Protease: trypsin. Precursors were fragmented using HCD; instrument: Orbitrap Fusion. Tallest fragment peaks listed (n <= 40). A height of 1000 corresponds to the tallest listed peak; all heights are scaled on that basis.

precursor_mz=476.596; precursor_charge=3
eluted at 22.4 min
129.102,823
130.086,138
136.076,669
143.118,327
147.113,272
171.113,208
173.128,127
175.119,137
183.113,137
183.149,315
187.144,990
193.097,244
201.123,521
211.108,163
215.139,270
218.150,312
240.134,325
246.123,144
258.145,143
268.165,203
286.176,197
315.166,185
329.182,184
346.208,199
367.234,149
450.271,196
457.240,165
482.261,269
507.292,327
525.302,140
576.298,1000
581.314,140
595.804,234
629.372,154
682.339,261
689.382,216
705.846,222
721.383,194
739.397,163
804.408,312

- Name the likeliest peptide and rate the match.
  EKPIGVDLTEQAK, almost certain, 99%

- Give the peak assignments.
  147.113	y1
218.150	y2
346.208	y3
576.298	y5
689.382	y6
804.408	y7
258.145	b2
525.302	b5
739.397	b7
129.102	y1-H2O
130.086	y1-NH3
201.123	y2-NH3
329.182	y3-NH3
457.240	y4-H2O
240.134	b2-H2O
450.271	b4-H2O
507.292	b5-H2O
721.383	b7-H2O
143.118	int(IG-CO)
171.113	int(IG)
187.144	int(LT-CO)
215.139	int(LT)
268.165	int(PIG)
367.234	int(PIGV)
482.261	int(PIGVD)

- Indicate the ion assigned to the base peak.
  The m/z 576.298 peak is y5, meaning the last 5 residues (TEQAK), charge 1+.

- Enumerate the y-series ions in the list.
  y1, y2, y3, y5, y6 and y7.

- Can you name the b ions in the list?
  b2, b5 and b7.

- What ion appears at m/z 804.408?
  The peak at m/z 804.408 belongs to y7, i.e. the last 7 residues (DLTEQAK), charge 1+.